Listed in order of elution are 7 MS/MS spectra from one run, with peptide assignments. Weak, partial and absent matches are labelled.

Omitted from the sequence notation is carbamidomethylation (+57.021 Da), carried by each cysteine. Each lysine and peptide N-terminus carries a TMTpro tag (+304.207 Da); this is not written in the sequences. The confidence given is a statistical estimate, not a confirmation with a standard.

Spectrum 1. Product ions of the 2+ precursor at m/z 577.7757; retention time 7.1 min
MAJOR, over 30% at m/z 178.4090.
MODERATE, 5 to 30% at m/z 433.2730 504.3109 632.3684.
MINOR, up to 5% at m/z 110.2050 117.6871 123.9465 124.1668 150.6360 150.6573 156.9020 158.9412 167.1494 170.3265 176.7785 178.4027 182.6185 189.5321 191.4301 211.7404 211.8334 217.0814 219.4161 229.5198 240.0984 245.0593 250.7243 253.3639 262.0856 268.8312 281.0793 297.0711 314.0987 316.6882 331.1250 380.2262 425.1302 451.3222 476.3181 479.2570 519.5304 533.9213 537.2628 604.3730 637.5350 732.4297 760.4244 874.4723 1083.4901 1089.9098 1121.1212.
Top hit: QAQQNM(+15.99)D, 98%
Error: +0.9 ppm | Protein's organism: Homo sapiens | Cleavage: one end was not made by the enzyme | Order taken from the database: M6-D7
Annotation: y2-CH4SO+ = 217.0814 | y2+ = 281.0793 | y3-CH4SO+ = 331.1250 | b1+ = 433.2730 | a2+ = 476.3181 | b2+ = 504.3109 | a3+ = 604.3730 | b3+ = 632.3684 | a4+ = 732.4297 | b4+ = 760.4244 | b5+ = 874.4723

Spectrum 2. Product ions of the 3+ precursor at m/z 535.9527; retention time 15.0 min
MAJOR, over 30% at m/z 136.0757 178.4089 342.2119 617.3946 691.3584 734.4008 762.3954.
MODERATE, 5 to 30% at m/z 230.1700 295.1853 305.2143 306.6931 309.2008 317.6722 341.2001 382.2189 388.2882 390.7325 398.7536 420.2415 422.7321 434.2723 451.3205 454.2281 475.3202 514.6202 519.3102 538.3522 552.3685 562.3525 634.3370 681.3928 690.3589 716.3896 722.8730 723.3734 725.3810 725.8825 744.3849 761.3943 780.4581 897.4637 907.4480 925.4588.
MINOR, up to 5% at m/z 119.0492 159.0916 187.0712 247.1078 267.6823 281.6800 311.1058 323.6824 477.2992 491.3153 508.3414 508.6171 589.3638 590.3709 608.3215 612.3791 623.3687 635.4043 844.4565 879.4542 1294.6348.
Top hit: DVDGAYM(+15.99)T(-18.01)K, 90%
Error: -0.2 ppm | Protein's organism: Homo sapiens | Order taken from the database: none
Annotation: Imm-Y = 136.0757 | y2++ = 267.6823 | tag ion = 305.2143 | y3-CH4SO++ = 309.2008 | internal YM(+15.99) = 311.1058 | y3++ = 341.2001 | y4-CH4SO++ = 390.7325 | b1+ = 420.2415 | y4++ = 422.7321 | y1+ = 451.3205 | a2+ = 491.3153 | prec-CH4SO+++ = 514.6202 | b2+ = 519.3102 | y3-CH4SO+ = 617.3946 | b3+ = 634.3370 | y3+ = 681.3928 | b4+ = 691.3584 | a5+ = 734.4008 | b5-H2O+ = 744.3849 | b5+ = 762.3954 | y4-CH4SO+ = 780.4581 | y4+ = 844.4565 | a6+ = 897.4637 | b6-H2O+ = 907.4480 | b6+ = 925.4588

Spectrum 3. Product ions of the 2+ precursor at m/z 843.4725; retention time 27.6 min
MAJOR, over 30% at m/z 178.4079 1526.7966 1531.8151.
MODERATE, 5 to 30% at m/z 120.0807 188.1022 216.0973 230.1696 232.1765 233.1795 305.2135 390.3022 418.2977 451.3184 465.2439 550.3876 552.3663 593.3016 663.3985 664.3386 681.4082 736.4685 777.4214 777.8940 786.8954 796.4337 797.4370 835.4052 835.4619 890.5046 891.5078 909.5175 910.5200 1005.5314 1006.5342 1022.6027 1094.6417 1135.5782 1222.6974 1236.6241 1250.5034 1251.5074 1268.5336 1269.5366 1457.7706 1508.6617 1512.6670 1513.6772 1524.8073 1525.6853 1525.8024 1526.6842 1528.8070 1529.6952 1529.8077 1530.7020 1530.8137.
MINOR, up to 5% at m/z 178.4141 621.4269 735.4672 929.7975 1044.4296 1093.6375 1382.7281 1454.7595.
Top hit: CQAILDETK, 99%
Error: -0.6 ppm | Protein's organism: Homo sapiens | Cleavage: one end was not made by the enzyme | Order taken from the database: none
Annotation: tag ion = 305.2135 | y1+ = 451.3184 | b1+ = 465.2439 | y2+ = 552.3663 | b2+ = 593.3016 | y3-H2O+ = 663.3985 | b3+ = 664.3386 | y3+ = 681.4082 | b4+ = 777.4214 | y4+ = 796.4337 | b5+ = 890.5046 | y5-H2O+ = 891.5078 | y5+ = 909.5175 | b6+ = 1005.5314 | y6+ = 1022.6027 | y7+ = 1093.6375

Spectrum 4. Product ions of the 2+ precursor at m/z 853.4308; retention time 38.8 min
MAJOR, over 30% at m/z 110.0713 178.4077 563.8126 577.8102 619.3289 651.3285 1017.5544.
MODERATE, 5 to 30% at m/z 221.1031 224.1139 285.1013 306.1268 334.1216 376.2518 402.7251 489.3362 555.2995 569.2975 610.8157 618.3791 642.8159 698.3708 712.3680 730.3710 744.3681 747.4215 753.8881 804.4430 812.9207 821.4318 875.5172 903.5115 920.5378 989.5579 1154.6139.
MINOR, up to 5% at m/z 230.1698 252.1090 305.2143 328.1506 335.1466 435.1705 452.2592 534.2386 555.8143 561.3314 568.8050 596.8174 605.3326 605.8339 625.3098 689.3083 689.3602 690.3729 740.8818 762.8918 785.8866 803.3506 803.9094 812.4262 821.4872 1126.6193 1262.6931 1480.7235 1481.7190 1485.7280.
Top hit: AIEEGVNHM(+15.99)WTV, 99%
Error: +0.3 ppm | Cleavage: one end was not made by the enzyme | Order taken from the database: T11-V12
Annotation: Imm-H = 110.0713 | internal NH-CO = 224.1139 | internal NH = 252.1090 | internal HM(+15.99) = 285.1013 | tag ion = 305.2143 | internal M(+15.99)W-CO = 306.1268 | internal M(+15.99)W = 334.1216 | b1+ = 376.2518 | internal M(+15.99)WT = 435.1705 | b2+ = 489.3362 | y4-H2O+ = 534.2386 | b8-H2O++ = 568.8050 | b8-NH3++ = 569.2975 | b8++ = 577.8102 | b3+ = 618.3791 | y5-CH4SO+ = 625.3098 | b9-NH3++ = 642.8159 | b9++ = 651.3285 | y5+ = 689.3083 | b10++ = 744.3681 | b4+ = 747.4215 | b11-H2O++ = 785.8866 | y6+ = 803.3506 | b5+ = 804.4430 | prec-CH4SO++ = 821.4318 | a6+ = 875.5172 | b6+ = 903.5115 | a7+ = 989.5579 | b7+ = 1017.5544 | a8+ = 1126.6193 | b8+ = 1154.6139

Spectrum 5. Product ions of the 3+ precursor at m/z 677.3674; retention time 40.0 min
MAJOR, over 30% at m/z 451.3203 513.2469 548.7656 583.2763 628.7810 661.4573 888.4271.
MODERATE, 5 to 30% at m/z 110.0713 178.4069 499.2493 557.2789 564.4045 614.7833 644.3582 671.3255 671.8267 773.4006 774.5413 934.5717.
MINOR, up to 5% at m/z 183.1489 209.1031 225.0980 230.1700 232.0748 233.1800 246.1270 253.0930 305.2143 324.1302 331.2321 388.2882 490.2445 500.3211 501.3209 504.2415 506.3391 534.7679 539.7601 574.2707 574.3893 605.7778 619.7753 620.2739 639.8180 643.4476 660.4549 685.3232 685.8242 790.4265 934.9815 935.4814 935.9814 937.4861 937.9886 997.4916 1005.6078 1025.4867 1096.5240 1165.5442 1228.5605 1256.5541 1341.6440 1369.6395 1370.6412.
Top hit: D(-18.01)LEEDHACIPIK, 55%; DLE(-18.01)EDHACIPIK, 30%
Too few site-determining ions to place the modification firmly.
Protein's organism: Homo sapiens
Annotation, assuming the first: Imm-H = 110.0713 | internal HA = 209.1031 | internal DH-CO = 225.0980 | internal AC = 232.0748 | internal DH = 253.0930 | tag ion = 305.2143 | internal DHA = 324.1302 | y3++ = 331.2321 | y1+ = 451.3203 | b6-H2O++ = 504.2415 | b6++ = 513.2469 | b7-H2O++ = 539.7601 | b7++ = 548.7656 | y2+ = 564.4045 | b8-H2O++ = 619.7753 | b8++ = 628.7810 | y3-H2O+ = 643.4476 | b3+ = 644.3582 | y3+ = 661.4573 | b9++ = 685.3232 | b9++ iso1 = 685.8242 | b4+ = 773.4006 | y4+ = 774.5413 | b5+ = 888.4271 | y5+ = 934.5717 | a6+ = 997.4916 | y6+ = 1005.6078 | b6+ = 1025.4867 | b7+ = 1096.5240 | a8+ = 1228.5605 | b8+ = 1256.5541 | a9+ = 1341.6440 | b9+ = 1369.6395 | b9+ iso1 = 1370.6412

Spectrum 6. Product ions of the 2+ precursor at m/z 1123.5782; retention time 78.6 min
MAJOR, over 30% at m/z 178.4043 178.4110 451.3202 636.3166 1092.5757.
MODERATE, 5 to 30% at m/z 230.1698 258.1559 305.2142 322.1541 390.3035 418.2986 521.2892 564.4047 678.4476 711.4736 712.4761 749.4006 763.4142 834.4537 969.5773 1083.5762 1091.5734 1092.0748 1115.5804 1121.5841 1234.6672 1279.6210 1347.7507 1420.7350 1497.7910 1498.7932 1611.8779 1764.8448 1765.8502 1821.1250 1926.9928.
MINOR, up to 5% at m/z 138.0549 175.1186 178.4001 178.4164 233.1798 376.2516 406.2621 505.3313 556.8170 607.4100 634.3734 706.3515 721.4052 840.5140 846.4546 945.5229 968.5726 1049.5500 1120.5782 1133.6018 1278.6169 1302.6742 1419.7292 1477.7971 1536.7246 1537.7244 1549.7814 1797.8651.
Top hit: LSEEASQALIEAYVDM(+15.99)R at M+1, 75%
Annotation: y1+ = 175.1186 | y2-CH4SO+ = 258.1559 | tag ion = 305.2142 | y2+ = 322.1541 | a1+ = 390.3035 | b1+ = 418.2986 | b2+ = 505.3313 | b3+ = 634.3734 | y12++ = 706.3515 | b4+ = 763.4142 | b5+ = 834.4537 | b7+ = 1049.5500 | b8+ = 1120.5782 | b8+ iso1 = 1121.5841

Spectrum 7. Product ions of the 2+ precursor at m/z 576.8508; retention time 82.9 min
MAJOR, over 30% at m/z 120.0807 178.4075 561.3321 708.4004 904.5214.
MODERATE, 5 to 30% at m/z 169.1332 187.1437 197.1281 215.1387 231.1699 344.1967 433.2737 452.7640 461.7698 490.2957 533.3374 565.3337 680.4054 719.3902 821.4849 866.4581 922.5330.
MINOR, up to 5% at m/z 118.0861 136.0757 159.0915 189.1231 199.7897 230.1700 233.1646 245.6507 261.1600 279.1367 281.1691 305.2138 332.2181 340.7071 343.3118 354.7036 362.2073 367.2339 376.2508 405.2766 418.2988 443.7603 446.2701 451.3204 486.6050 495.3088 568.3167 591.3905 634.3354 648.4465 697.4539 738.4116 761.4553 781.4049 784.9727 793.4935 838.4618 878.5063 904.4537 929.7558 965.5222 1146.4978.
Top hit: QGAFITLV, 99%
Error: -0.4 ppm | Protein's organism: Homo sapiens | Cleavage: one end was not made by the enzyme | Order taken from the database: none
Annotation: y1+ = 118.0861 | Imm-F = 120.0807 | internal IT-CO = 187.1437 | internal IT-H2O = 197.1281 | internal IT = 215.1387 | y2+ = 231.1699 | internal FI-CO = 233.1646 | internal FI = 261.1600 | tag ion = 305.2138 | y3+ = 332.2181 | internal FIT-H2O = 344.1967 | internal FIT = 362.2073 | a1+ = 405.2766 | b1+ = 433.2737 | b2+ = 490.2957 | a3+ = 533.3374 | b3+ = 561.3321 | a4+ = 680.4054 | b4+ = 708.4004 | a5+ = 793.4935 | b5+ = 821.4849 | b6-H2O+ = 904.5214 | b6+ = 922.5330

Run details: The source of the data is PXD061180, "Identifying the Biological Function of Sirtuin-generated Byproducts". Species of origin: Homo sapiens. HCT116 NP-40 lysates treated 30 min with 1 mM metabolite or water, heated 48-58 °C, soluble fraction pooled, SP3 trypsin/LysC digestion, TMTpro labelling, basic RP fractionation (12 fractions), nanoLC-MS/MS on Orbitrap Fusion Lumos, HCD MS2. Conditions of this sample: strain: HCT116; material: cell lysate; extract: soluble fraction after 48-58 °C heat gradient; multiplexed treatments: water control, O-acetyl-ADP-ribose, ADP-ribose, nicotinamide, NAD, AMP (1 mM each). The digesting enzyme was trypsin. Acquisition: HCD on Orbitrap Fusion Lumos.